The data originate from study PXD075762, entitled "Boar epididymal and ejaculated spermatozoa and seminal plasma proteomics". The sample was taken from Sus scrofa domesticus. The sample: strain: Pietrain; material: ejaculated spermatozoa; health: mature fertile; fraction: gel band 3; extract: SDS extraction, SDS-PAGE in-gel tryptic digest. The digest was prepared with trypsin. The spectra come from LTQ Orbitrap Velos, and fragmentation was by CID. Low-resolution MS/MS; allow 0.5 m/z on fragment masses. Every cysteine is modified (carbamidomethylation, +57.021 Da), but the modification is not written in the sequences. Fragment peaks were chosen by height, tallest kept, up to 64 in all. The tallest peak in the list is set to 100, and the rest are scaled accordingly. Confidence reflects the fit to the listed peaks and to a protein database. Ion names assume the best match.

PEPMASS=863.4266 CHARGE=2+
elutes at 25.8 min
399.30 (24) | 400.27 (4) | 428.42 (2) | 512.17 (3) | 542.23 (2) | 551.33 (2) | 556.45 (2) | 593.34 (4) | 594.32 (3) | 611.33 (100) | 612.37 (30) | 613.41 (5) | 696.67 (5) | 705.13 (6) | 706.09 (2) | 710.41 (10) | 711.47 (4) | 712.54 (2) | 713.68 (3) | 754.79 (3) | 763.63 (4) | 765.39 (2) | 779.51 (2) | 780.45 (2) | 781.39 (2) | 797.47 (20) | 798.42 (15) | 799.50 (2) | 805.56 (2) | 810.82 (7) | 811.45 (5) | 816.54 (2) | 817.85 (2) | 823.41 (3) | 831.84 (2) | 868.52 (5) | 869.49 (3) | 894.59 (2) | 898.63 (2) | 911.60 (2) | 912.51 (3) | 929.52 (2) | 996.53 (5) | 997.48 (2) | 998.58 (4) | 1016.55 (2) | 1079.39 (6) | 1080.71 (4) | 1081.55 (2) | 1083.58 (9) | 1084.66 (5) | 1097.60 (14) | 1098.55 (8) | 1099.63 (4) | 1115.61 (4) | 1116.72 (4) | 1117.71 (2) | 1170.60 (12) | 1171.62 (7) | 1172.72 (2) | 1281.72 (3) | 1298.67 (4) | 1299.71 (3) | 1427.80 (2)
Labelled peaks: 399.30: y3 | 593.34: y5-H2O | 611.33: y5 | 612.37: y5 M+1 | 710.41: y6 | 711.47: y6 M+1 | 779.51: y7-H2O | 780.45: y7-NH3 | 797.47: y7 | 868.52: y8 | 869.49: y8 M+1 | 911.60: b9-H2O | 912.51: b9-NH3 | 929.52: b9 | 996.53: y9 | 997.48: y9 M+1 | 998.58: b10-H2O | 1016.55: b10 | 1083.58: y10 | 1084.66: y10 M+1 | 1097.60: b11-H2O | 1115.61: b11 | 1170.60: y11 | 1171.62: y11 M+1 | 1281.72: y12-NH3 | 1298.67: y12
Assignment: LSVQQSSQASVPDSHR (prob. 0.99)
Precursor error: -3.2 ppm; Explained intensity: 68%; Backbone bonds with an ion: 9 of 15; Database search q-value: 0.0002; Neutral mass: 1724.839 Da; Order not fixed by the main ion series: L1-Q4, P12-D13, S14-R16